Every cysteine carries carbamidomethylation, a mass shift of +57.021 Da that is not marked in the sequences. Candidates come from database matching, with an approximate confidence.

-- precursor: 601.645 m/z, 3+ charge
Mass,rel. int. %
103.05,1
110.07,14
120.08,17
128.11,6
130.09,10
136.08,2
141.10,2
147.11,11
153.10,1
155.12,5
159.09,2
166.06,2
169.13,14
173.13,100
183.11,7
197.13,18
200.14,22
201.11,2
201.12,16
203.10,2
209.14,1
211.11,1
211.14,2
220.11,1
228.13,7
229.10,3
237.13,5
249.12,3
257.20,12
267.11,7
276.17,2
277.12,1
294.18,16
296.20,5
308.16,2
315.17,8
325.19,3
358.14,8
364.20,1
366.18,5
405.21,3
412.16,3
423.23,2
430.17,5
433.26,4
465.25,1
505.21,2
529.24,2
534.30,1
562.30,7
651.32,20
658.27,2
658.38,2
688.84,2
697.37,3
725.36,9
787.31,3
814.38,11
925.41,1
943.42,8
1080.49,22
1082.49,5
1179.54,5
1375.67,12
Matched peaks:
110.07,imm. H
120.08,imm. F
130.09,y1-17
136.08,imm. Y
147.11,y1
169.13,internal PV-28
173.13,a2
183.11,b2-18
197.13,internal PV
200.14,internal LN-28
201.11,internal PM-28
201.12,b2
209.14,internal VH-28
211.14,internal LP
228.13,internal LN
229.10,internal PM
237.13,internal VH
249.12,internal EF-28
267.11,internal HE
276.17,y2-18
277.12,internal EF
294.18,y2
296.20,internal PVV
315.17,b3
325.19,internal NLP
358.14,internal PME
366.18,internal VHE
405.21,y3-18
412.16,internal HEY-18
423.23,y3
430.17,internal HEY
433.26,internal PVVH
465.25,internal VVHE
505.21,internal PMEF
529.24,internal VHEY
562.30,internal PVVHE
651.32,y5
725.36,internal PVVHEY
814.38,y6
925.41,y7-18
943.42,y7
1080.49,y8
1375.67,y11
Peptide matches:
1. SLNLPVVHEYPMEFK	0.99
Modified residues: none
Chemical formula: C84H127N19O23S
Monoisotopic mass: 1801.9073 Da
Share of listed intensity explained: 87%
Bonds covered: 10 of 14
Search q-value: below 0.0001
Protein: NAD nucleotidase (nadN, A0AAE6ISJ6)
Protein positions: 263-277
Residues the ladder does not order: S1-L2, P5-V7, P11-M12

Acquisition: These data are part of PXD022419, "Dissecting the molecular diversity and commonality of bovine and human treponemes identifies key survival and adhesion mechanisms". Recorded for this sample: material: cell pellet. The digestion used trypsin. The instrument in this experiment was Q Exactive.